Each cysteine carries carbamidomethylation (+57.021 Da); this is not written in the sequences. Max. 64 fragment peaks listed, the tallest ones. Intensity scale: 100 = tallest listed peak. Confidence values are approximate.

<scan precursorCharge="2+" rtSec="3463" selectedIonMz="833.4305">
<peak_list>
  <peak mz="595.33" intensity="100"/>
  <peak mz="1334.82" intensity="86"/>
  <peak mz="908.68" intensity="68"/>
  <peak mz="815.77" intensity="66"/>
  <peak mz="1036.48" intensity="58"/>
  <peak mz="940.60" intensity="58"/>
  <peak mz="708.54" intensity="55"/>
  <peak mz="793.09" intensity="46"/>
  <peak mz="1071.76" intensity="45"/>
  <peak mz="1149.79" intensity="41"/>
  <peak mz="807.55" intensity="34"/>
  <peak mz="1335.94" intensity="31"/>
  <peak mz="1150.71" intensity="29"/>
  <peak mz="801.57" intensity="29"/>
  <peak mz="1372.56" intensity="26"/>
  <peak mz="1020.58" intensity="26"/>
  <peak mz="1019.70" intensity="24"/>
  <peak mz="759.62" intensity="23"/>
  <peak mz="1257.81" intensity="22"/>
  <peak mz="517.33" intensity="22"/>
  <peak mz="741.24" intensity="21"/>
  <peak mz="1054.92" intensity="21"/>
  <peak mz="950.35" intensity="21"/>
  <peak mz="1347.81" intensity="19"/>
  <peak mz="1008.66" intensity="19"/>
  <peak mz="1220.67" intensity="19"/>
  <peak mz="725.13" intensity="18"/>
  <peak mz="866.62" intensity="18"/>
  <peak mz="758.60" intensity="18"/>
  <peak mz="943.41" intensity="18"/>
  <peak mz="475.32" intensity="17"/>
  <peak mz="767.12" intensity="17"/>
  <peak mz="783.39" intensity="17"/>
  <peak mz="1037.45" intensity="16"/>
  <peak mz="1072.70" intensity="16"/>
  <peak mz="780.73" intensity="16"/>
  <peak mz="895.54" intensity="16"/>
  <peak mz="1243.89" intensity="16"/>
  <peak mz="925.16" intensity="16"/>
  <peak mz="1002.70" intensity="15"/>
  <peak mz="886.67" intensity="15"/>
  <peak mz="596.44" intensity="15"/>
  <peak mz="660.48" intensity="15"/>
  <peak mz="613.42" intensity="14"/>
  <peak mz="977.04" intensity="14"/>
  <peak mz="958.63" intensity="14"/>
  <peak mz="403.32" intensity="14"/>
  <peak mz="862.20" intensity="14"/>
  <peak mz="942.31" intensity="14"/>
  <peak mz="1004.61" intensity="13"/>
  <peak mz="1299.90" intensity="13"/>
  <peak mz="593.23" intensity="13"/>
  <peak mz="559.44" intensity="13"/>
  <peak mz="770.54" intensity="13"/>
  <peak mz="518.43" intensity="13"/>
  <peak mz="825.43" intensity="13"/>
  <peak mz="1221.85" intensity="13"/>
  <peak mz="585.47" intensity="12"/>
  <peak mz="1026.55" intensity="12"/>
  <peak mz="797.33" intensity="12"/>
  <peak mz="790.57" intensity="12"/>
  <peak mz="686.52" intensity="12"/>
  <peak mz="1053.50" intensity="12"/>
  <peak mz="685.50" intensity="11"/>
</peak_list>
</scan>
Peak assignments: 517.33 b5, 595.33 y5, 596.44 y5 iso1, 613.42 b6-NH3, 708.54 y6, 758.60 b7, 807.55 y7, 908.68 y8, 940.60 b9-H2O, 958.63 b9, 1036.48 y9, 1037.45 y9 iso1, 1071.76 b10, 1072.70 b10 iso1, 1149.79 y10, 1150.71 y10 iso1, 1220.67 y11, 1221.85 y11 iso1, 1257.81 b12, 1334.82 y12, 1335.94 y12 iso1
Matches:
#1 M(ox)AINALQTVLGEDFK 0.99
Bonds covered: 9 of 14; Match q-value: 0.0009; Neutral mass: 1664.846 Da

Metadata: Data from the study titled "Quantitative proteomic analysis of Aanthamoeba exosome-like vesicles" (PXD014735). The sample was taken from Acanthamoeba castellanii. Sample conditions: strain: ATCC 30010; material: extracellular vesicles from culture supernatant; medium: PYG medium (proteose peptone yeast extract glucose); extract: exosome-like vesicle protein, trypsin digest, desalted. Proteins were subjected to digestion with trypsin. Acquisition: CID on LTQ Orbitrap. MS2 resolution: low (0.5 m/z tolerance).